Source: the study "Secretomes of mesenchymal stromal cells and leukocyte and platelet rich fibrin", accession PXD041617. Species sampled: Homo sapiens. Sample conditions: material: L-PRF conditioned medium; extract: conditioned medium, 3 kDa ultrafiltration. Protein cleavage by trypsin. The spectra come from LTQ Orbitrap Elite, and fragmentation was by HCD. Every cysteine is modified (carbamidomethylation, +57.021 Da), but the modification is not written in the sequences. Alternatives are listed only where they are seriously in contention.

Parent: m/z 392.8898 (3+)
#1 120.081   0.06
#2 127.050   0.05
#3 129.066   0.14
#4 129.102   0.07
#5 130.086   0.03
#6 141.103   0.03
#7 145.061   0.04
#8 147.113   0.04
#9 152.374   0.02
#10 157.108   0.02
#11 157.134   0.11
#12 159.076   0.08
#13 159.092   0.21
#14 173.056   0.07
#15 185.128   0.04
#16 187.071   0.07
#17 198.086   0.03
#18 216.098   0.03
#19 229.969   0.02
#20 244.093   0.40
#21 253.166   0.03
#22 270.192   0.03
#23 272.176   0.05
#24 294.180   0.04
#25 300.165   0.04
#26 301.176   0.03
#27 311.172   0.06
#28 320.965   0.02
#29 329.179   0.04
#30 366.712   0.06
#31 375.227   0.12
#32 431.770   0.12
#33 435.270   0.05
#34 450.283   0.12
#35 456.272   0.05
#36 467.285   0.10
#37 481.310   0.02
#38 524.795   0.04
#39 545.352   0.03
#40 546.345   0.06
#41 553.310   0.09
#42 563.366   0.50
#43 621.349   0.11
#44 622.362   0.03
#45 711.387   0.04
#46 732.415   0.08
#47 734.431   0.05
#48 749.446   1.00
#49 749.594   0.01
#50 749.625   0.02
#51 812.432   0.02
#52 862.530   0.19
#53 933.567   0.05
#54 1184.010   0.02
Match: AGDALWLRFK - confident
Molecular formula: C56H85N15O13
Theoretical neutral mass: 1175.6451 Da
Mass error: +2.1 ppm
Cleavages seen: 9 of 9
Protein match: Fermitin family homolog 3 (FERMT3, Q86UX7)
Organism: Homo sapiens
Peak identities: {"y1": 147.113, "y2": 294.180, "y3": 450.283, "y4": 563.366, "y5": 749.446, "y5(2+)": 375.227, "y6": 862.530, "y6(2+)": 431.770, "y7": 933.567, "y7(2+)": 467.285, "y8(2+)": 524.795, "y9(2+)": 553.310, "b2": 129.066, "b3": 244.093, "y1-H2O": 129.102, "y1-NH3": 130.086, "y4-H2O": 545.352, "y4-NH3": 546.345, "y5-NH3": 732.415, "y5-NH3(2+)": 366.712, "a3": 216.098, "GD-CO internal": 145.061, "AL-CO internal": 157.134, "DA-CO internal": 159.076, "GD internal": 173.056, "AL internal": 185.128, "DA internal": 187.071, "LR internal": 270.192, "WLR internal": 456.272, "imm(F)": 120.081, "imm(W)": 159.092}